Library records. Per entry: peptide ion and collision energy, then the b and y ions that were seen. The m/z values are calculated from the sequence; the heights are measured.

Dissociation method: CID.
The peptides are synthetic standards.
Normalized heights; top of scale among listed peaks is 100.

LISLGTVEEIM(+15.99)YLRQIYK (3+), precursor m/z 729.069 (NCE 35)
212.13 1 y3^2
227.18 10 b2
276.16 1 y4^2
310.18 1 y2
314.21 5 b3
354.21 1 y5^2
423.26 1 y3
427.29 2 b4
484.31 2 b5
492.29 1 y7^2
551.32 1 y4
585.36 1 b6
622.35 1 y9^2
684.43 2 b7
686.87 4 y10^2
707.42 3 y5
751.39 9 y11^2
800.92 8 y12^2
813.47 1 b8
817.94 1 b14^2
851.45 17 y13^2
879.96 100 y14^2
936.50 27 y15^2
938.52 1 b16^2
942.51 1 b9
983.57 1 y7
1020.05 1 b17^2
1202.63 1 b11
1243.69 1 y9
1372.73 1 y10
1478.78 1 b13

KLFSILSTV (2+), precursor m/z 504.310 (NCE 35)
219.13 23 y2
238.65 1 b4^2
242.19 6 b2
295.19 1 b5^2
306.17 34 y3
351.73 1 b6^2
389.25 22 b3
395.25 1 b7^2
419.25 51 y4
445.77 8 b8^2
476.29 9 b4
532.33 7 y5
589.37 93 b5
619.37 20 y6
702.45 100 b6
766.43 10 y7
789.49 37 b7
879.52 1 y8
890.53 44 b8

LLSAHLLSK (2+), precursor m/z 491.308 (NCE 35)
147.11 1 y1
227.18 17 b2
234.14 6 y2
299.19 4 y5^2
314.21 3 b3
334.71 1 y6^2
347.23 4 y3
378.22 45 y7^2
385.24 1 b4
418.26 1 b8^2
434.77 18 y8^2
460.31 7 y4
522.30 5 b5
597.37 13 y5
635.39 4 b6
668.41 10 y6
748.47 7 b7
755.44 100 y7
835.50 4 b8
868.53 4 y8

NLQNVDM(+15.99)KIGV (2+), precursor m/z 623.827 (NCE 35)
175.11 1 y2
228.13 4 b2
282.16 1 y5^2
288.19 3 y3
356.19 9 b3
389.21 1 y7^2
416.29 7 y4
446.23 1 y8^2
470.24 7 b4
480.23 63 b8^2
510.26 26 y9^2
536.78 46 b9^2
563.32 10 y5
565.29 100 b10^2
566.81 7 y10^2
569.30 38 b5
678.35 33 y6
684.33 7 b6
777.42 7 y7
831.37 9 b7
891.46 20 y8
959.46 37 b8
1019.52 7 y9
1072.55 21 b9
1129.57 4 b10

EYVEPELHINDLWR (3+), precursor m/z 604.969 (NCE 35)
175.12 1 y1
181.10 1 y2^2
293.11 2 b2
295.16 1 y4^2
352.18 1 y5^2
361.20 1 y2
392.18 1 b3
474.28 2 y3
477.25 3 y7^2
499.23 1 b8^2
521.22 1 b4
533.79 4 y8^2
589.31 2 y4
598.31 1 y9^2
618.28 1 b5
646.84 100 y10^2
670.31 1 b11^2
703.35 10 y5
711.36 19 y11^2
747.32 1 b6
760.90 17 y12^2
816.44 1 y6
842.43 1 y13^2
860.40 1 b7
953.50 1 y7
997.46 1 b8
1066.58 1 y8
1110.55 1 b9
1195.62 1 y9
1292.67 1 y10
1520.79 1 y12

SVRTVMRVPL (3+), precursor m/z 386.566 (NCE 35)
132.10 8 y1
172.11 1 b3^2
187.11 6 b2
222.63 2 b4^2
229.15 18 y2
272.17 13 b5^2
308.19 13 y5^2
328.22 6 y3
337.69 3 b6^2
343.21 19 b3
408.24 1 y7^2
415.74 9 b7^2
444.26 5 b4
465.27 100 b8^2
484.32 10 y4
486.29 60 y8^2
535.83 3 y9^2
543.32 10 b5
615.36 37 y5
674.37 1 b6
714.43 1 y6
815.48 1 y7

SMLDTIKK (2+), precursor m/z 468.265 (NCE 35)
147.11 3 y1
219.08 25 b2
245.17 1 y4^2
275.21 3 y2
302.69 1 y5^2
332.16 4 b3
359.23 17 y6^2
388.29 2 y3
424.75 9 y7^2
447.19 7 b4
489.34 15 y4
548.24 2 b5
604.37 32 y5
661.32 6 b6
717.45 100 y6
789.42 1 b7
848.49 1 y7

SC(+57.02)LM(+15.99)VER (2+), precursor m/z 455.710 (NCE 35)
175.12 10 y1
248.07 51 b2
275.64 1 y4^2
304.16 19 y2
332.18 5 y5^2
361.15 13 b3
403.23 26 y3
412.19 23 y6^2
508.19 13 b4
550.27 53 y4
607.26 8 b5
663.35 100 y5
736.30 8 b6
823.38 1 y6

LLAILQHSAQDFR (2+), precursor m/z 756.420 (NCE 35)
227.18 8 b2
298.21 26 b3
322.19 100 y2
362.17 1 y6^2
395.25 1 b7^2
411.30 23 b4
430.70 4 y7^2
437.21 6 y3
474.29 1 b9^2
494.73 4 y8^2
524.38 8 b5
538.32 1 b10^2
551.28 9 y9^2
565.27 9 y4
607.82 14 y10^2
636.31 22 y5
643.34 42 y11^2
652.44 7 b6
669.36 1 b12^2
699.88 10 y12^2
723.34 64 y6
789.50 21 b7
860.40 96 y7
876.53 12 b8
947.57 7 b9
988.46 65 y8
1075.63 9 b10
1101.54 53 y9
1190.65 93 b11
1214.63 6 y10
1285.66 8 y11
1337.72 5 b12
1398.75 1 y12

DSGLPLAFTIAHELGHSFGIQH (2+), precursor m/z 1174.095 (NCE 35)
373.17 1 b4
397.22 3 y3
454.24 8 y4
470.22 1 b5
583.31 1 b6
601.31 12 y5
612.32 1 b12^2
631.31 1 y11^2
654.35 3 b7
666.83 1 y12^2
676.85 1 b13^2
688.34 21 y6
723.37 1 y13^2
733.39 1 b14^2
773.89 4 y14^2
801.41 5 b8
825.40 13 y7
830.43 3 b16^2
847.43 7 y15^2
873.94 2 b17^2
882.42 39 y8
902.46 5 b9
939.49 1 y17^2
947.48 5 b18^2
975.99 16 b19^2
988.01 91 y18^2
995.51 26 y9
1015.55 6 b10
1032.53 28 b20^2
1044.55 4 y19^2
1073.07 16 y20^2
1086.58 8 b11
1096.56 100 b21^2
1116.58 95 y21^2
1124.55 22 y10
1223.64 14 b12
1261.61 42 y11
1332.64 45 y12
1352.68 20 b13
1445.73 18 y13
1465.77 26 b14
1522.79 15 b15
1546.78 27 y14
1659.85 18 b16
1693.84 19 y15
1746.88 10 b17
1764.88 9 y16
1877.97 2 y17
1893.95 8 b18
1950.97 4 b19
1975.02 5 y18